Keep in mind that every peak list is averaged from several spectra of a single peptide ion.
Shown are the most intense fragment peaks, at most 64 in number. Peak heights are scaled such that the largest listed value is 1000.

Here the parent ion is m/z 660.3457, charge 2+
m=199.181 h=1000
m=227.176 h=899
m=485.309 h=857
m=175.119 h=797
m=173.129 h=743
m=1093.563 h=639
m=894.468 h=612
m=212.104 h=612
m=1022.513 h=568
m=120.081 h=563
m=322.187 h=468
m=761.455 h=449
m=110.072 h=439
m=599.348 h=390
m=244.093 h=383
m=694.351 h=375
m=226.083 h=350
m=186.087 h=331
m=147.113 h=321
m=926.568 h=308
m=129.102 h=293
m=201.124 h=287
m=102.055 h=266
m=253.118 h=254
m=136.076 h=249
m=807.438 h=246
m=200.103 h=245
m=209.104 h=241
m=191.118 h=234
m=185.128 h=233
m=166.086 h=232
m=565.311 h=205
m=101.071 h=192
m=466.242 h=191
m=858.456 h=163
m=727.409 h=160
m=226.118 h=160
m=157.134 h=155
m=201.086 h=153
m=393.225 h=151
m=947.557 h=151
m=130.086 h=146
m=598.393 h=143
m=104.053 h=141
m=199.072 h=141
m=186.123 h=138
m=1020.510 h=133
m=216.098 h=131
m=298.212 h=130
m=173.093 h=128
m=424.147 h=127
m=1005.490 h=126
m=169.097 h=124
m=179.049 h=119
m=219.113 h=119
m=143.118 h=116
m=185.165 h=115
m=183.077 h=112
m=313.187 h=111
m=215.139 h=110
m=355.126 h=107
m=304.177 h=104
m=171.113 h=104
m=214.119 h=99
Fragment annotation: 485.309 y5, 761.455 y7, 244.093 b2, 226.083 b2-H2O, 147.113 y1, 129.102 y1-H2O, 102.055 a1, 136.076 Imm-Y, 947.557 y9, 130.086 y1-NH3, 598.393 y6, 216.098 a2, 355.126 b3-H2O
Matches:
* ENESVYIPAGIK: 99%
Modified residues: none | Theoretical neutral mass: 1318.6769 Da | Bonds covered: 6 of 11

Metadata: In terms of species, the sample is from Escherichia coli. Fragmentation method: HCD.